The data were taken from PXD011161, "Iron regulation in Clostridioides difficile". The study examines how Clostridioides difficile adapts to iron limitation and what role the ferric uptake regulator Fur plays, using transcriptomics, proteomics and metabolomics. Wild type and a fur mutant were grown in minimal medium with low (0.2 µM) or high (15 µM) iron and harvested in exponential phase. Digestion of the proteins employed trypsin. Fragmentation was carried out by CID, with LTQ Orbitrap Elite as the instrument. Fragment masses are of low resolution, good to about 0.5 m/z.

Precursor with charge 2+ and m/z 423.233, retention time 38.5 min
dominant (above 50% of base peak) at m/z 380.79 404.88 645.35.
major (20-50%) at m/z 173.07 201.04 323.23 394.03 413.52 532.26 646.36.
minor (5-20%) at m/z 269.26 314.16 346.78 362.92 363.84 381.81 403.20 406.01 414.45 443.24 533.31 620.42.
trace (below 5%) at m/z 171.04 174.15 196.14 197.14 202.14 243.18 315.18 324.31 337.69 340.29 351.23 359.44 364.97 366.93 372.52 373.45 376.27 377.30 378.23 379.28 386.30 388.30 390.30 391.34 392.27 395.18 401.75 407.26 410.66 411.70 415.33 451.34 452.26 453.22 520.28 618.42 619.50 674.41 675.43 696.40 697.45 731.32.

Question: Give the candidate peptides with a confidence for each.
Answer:
- SIIEPMR, 85%

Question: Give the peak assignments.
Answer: 173.07 = a2; 201.04 = b2; 314.16 = b3; 323.23 = y5^2+; 403.20 = y3; 443.24 = b4; 532.26 = y4; 533.31 = y4 isotope; 645.35 = y5; 646.36 = y5 isotope

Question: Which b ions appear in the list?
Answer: b2, b3 and b4.

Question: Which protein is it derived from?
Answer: Oxidative stress glutamate synthase (gltB, A0AB74QB90), residues 103 to 109 (other genes whose proteins hold it: 3).